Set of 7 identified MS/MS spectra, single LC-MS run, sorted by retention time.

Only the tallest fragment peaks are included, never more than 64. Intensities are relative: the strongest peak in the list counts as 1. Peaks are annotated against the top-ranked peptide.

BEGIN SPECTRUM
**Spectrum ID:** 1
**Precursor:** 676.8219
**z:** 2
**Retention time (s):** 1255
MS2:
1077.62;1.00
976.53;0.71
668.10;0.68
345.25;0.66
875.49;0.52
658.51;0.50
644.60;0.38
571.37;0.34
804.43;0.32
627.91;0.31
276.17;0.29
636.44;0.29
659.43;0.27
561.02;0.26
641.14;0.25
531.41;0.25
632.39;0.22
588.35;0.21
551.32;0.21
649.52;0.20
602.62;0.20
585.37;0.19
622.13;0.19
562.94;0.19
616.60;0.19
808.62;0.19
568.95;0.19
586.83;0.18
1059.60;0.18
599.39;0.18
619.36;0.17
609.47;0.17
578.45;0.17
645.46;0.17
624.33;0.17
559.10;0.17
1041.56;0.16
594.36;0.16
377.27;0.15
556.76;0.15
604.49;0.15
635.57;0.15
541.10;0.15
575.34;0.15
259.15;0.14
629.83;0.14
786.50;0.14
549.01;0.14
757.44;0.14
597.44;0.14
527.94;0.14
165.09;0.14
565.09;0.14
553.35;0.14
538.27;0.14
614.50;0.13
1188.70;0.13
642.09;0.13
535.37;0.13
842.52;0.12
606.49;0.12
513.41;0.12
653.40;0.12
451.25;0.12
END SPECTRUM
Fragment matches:
345.25	y3 +PTK
531.41	y5 +SV
588.35	y6 +G
804.43	y8 +ES
875.49	y9 +A
976.53	y10 +T
1077.62	y11 +T
276.17	b2 +M[Oxidation]Q
377.27	b3 +T
571.37	y6-NH3
1059.60	y11-H2O
259.15	b2-NH3
668.10	p-H2O++
Ranking:
  M[Oxidation]QTTAESGSVPTK, probability 0.99
Modified residues: oxidation on M1
Calculated monoisotopic mass: 1351.6289 Da
Bonds covered: 7 of 12
Stretches of unproven order: M1-Q2, E6-S7, S9-V10, P11-K13

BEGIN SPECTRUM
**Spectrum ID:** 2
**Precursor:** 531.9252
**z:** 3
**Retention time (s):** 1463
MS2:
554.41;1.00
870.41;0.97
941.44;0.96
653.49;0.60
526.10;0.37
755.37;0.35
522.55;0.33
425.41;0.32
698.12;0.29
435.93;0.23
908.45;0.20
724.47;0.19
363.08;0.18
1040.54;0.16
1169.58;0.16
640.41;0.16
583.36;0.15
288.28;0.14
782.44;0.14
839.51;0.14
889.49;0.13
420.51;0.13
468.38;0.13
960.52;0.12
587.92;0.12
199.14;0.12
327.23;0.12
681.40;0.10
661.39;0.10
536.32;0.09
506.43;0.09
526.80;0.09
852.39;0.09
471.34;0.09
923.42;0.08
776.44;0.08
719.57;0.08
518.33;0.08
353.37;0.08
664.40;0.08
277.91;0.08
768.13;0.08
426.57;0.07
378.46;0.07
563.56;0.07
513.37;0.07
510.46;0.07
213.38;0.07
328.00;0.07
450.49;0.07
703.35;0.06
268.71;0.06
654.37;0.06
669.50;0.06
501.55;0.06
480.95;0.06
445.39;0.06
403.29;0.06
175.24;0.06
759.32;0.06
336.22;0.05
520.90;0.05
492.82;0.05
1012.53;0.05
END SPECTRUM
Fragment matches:
175.24	y1 +R
288.28	y2 +L
425.41	y3 +H
213.38	y3++
554.41	y4 +E
277.91	y4++
653.49	y5 +V
327.23	y5++
724.47	y6 +A
839.51	y7 +D
420.51	y7++
506.43	y9++ +GD
719.57	y13++
353.37	b3 +RPV
468.38	b4 +D
583.36	b5 +D
640.41	b6 +G
755.37	b7 +D
378.46	b7++
870.41	b8 +D
435.93	b8++
941.44	b9 +A
471.34	b9++
1040.54	b10 +V
520.90	b10++
1169.58	b11 +E
536.32	y4-H2O
336.22	b3-NH3
852.39	b8-H2O
923.42	b9-H2O
526.10	p-H2O+++
426.57	y3 iso1
654.37	y5 iso1
Ranking:
  RPVDDGDDAVEHLR, probability 0.99
Modified residues: none
Calculated monoisotopic mass: 1592.7543 Da
Bonds covered: 12 of 13
Stretches of unproven order: P2-V3

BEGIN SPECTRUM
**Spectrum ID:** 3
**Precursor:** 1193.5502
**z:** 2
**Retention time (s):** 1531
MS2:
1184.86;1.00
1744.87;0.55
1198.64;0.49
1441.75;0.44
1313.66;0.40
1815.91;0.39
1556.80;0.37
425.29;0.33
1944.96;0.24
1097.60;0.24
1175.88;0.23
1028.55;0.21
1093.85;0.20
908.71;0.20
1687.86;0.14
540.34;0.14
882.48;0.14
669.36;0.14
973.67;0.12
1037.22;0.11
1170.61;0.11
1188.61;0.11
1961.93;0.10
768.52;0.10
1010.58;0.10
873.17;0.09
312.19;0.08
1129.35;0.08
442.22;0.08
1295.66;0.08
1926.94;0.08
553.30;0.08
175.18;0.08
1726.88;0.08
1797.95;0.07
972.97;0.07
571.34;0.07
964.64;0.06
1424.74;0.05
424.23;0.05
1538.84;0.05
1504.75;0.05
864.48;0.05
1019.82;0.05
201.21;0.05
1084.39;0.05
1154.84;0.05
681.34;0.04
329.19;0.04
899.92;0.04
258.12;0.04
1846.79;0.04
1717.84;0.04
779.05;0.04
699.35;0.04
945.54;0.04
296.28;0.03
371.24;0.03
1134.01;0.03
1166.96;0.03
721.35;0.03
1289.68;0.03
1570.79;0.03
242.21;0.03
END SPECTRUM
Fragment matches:
175.18	y1 +R
312.19	y2 +H
425.29	y3 +I
540.34	y4 +D
669.36	y5 +E
768.52	y6 +V
882.48	y7 +N
1010.58	y8 +Q
1097.60	y9 +S
1198.64	y10 +T
1313.66	y11 +D
1441.75	y12 +K
721.35	y12++
1556.80	y13 +D
779.05	y13++
1687.86	y14 +M
1744.87	y15 +G
873.17	y15++
1815.91	y16 +A
908.71	y16++
1944.96	y17 +E
1037.22	y18++ +Q
1093.85	y19++ +L
1129.35	y20++ +A
201.21	b2 +EA
442.22	b4 +LQ
571.34	b5 +E
699.35	b7 +AG
945.54	b9 +MD
1188.61	b11 +KD
1289.68	b12 +T
1504.75	b14 +SQ
1717.84	b16 +NV
1846.79	b17 +E
1961.93	b18 +D
864.48	y7-H2O
1295.66	y11-H2O
1424.74	y12-NH3
1538.84	y13-H2O
1726.88	y15-H2O
1797.95	y16-H2O
1926.94	y17-H2O
296.28	b3-H2O
424.23	b4-H2O
553.30	b5-H2O
681.34	b7-H2O
1170.61	b11-H2O
1184.86	p-H2O++
Ranking:
  EALQEAGMDKDTSQNVEDIHR, probability 0.99
Modified residues: none
Calculated monoisotopic mass: 2385.0867 Da
Bonds covered: 20 of 20
Stretches of unproven order: none

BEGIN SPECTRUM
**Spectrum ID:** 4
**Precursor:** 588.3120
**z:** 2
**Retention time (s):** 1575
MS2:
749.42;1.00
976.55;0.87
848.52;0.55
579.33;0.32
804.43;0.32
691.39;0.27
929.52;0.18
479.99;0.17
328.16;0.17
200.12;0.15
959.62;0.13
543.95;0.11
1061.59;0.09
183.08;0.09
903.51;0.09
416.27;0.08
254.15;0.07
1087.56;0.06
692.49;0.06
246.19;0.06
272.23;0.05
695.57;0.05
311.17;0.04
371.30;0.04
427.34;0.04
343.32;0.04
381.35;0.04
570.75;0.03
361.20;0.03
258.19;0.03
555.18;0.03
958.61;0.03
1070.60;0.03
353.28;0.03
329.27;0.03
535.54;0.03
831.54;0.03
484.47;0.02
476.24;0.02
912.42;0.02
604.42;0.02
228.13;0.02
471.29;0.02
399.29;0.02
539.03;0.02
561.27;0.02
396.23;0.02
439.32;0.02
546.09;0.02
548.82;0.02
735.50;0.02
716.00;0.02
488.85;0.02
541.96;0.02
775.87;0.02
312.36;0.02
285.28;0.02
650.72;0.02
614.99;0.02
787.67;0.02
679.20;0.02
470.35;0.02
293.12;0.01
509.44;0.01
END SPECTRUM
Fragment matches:
272.23	y2 +PR
329.27	y3 +G
416.27	y4 +S
749.42	y7 +GIY
848.52	y8 +V
976.55	y9 +Q
200.12	b2 +AQ
328.16	b3 +Q
427.34	b4 +V
254.15	y2-H2O
561.27	y5-H2O
831.54	y8-NH3
958.61	y9-H2O
959.62	y9-NH3
479.99	y9-H2O++
1087.56	y10-NH3
543.95	y10-H2O++
183.08	b2-NH3
Ranking:
  AQQVGIYSGPR, probability 0.99
Modified residues: none
Calculated monoisotopic mass: 1174.6095 Da
Bonds covered: 6 of 10
Stretches of unproven order: A1-Q2, G5-Y7, P10-R11

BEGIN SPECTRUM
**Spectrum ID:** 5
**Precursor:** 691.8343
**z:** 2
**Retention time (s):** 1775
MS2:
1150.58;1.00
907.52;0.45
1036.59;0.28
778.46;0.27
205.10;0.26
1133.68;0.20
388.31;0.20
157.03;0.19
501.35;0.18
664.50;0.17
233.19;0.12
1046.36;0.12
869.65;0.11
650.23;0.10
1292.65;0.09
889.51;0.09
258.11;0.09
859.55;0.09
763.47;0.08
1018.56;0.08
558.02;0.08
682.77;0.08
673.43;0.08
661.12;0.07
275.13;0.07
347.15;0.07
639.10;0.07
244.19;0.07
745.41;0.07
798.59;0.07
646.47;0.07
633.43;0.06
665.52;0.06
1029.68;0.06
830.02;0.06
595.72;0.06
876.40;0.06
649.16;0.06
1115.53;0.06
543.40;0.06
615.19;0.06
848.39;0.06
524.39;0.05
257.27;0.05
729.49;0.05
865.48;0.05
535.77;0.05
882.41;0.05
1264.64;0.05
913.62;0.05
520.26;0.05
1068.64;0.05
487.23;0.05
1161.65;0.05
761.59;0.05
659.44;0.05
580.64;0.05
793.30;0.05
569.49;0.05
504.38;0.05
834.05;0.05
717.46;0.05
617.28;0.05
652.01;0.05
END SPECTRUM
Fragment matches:
275.13	y2 +QK
388.31	y3 +L
501.35	y4 +L
664.50	y5 +Y
778.46	y6 +N
907.52	y7 +E
1036.59	y8 +E
1150.58	y9 +N
233.19	b2 +TM
347.15	b3 +N
882.41	b7
257.27	y2-H2O
258.11	y2-NH3
646.47	y5-H2O
889.51	y7-H2O
1018.56	y8-H2O
1264.64	y10-NH3
865.48	b7-NH3
205.10	a2
665.52	y5 iso1
Ranking:
  TMNEENYLLQK, probability 0.99
Modified residues: none
Calculated monoisotopic mass: 1381.6548 Da
Bonds covered: 8 of 10
Stretches of unproven order: T1-M2, Q10-K11

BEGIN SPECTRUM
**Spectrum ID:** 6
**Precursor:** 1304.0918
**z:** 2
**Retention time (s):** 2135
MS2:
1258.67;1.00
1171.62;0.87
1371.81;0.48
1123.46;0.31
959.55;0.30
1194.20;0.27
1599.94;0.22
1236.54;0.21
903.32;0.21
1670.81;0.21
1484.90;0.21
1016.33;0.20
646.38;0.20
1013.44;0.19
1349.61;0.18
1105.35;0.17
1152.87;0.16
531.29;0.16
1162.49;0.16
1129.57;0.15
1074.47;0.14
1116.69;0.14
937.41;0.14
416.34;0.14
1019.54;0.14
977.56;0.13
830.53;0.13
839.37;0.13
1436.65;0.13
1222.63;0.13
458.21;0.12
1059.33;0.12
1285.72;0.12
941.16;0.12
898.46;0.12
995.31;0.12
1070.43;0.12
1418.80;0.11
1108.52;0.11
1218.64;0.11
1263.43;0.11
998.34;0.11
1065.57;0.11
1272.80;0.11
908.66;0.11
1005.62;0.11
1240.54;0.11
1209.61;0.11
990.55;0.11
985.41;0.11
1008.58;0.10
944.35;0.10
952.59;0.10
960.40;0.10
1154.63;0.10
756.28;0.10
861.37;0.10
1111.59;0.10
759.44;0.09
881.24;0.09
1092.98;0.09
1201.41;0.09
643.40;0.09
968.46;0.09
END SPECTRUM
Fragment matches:
416.34	y4
531.29	y5 +D
646.38	y6 +D
759.44	y7 +I
830.53	y8 +A
959.55	y9 +E
1074.47	y10 +D
1171.62	y11 +P
1258.67	y12 +S
1371.81	y13 +I
1484.90	y14 +I
1599.94	y15 +D
1670.81	y16 +A
1194.20	y23++
1222.63	y24++ +G
937.41	b9
1123.46	b11 +AD
1236.54	b12 +I
1349.61	b13 +I
1436.65	b14 +S
1154.63	y11-NH3
1105.35	b11-H2O
960.40	y9 iso1
Ranking:
  YGPGM[Oxidation]GQDDADIISPDEAIDDGLVK, probability 0.98
Modified residues: oxidation on M5
Calculated monoisotopic mass: 2606.1694 Da
Bonds covered: 15 of 24
Stretches of unproven order: P3-D9, G22-K25

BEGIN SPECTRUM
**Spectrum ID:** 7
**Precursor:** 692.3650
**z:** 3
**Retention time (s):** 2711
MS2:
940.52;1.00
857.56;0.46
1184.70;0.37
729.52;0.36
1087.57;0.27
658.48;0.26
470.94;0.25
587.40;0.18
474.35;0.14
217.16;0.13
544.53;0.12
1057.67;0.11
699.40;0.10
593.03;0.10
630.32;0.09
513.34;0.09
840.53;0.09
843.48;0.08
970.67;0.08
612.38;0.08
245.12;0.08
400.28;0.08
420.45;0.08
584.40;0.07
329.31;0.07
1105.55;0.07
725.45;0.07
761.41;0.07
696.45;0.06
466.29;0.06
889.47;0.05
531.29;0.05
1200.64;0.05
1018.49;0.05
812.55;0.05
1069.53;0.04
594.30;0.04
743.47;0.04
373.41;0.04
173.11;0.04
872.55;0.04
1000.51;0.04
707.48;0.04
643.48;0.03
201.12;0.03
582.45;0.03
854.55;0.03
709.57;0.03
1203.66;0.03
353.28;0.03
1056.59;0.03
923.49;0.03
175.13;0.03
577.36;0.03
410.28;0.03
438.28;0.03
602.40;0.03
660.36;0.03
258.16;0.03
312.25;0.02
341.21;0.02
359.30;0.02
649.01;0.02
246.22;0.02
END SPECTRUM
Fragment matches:
175.13	y1 +R
373.41	y3 +VV
474.35	y4 +T
587.40	y5 +L
658.48	y6 +A
729.52	y7 +A
857.56	y8 +Q
970.67	y9 +I
1057.67	y10 +S
359.30	b4
531.29	b6 +GD
630.32	b7 +V
761.41	b8 +M
889.47	b9 +Q
1018.49	b10 +E
1105.55	b11 +S
709.57	b14++ +IQA
840.53	y8-NH3
341.21	b4-H2O
513.34	b6-H2O
612.38	b7-H2O
743.47	b8-H2O
1000.51	b10-H2O
1087.57	b11-H2O
544.53	b11-H2O++
1200.64	b12-H2O
602.40	a7
Ranking:
  TGSLGDVMQESIQAALTVVR, probability 0.99
Modified residues: none
Calculated monoisotopic mass: 2074.0729 Da
Bonds covered: 14 of 19
Stretches of unproven order: T1-L4, G5-D6

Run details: Conditions of this sample: run type: fraction series; organism: Candidatus Nanohaloarchaeum antarcticus with Halorubrum lacusprofundi (enrichment co-culture); material: cells (whole cell protein extract); extract: SDS-PAGE gel slice, in-gel trypsin digest; fraction: gel slice 95-175 kDa. Enzyme: trypsin. These spectra were measured on Orbitrap Fusion Lumos. The fragment scans are low resolution (about ±0.5 m/z).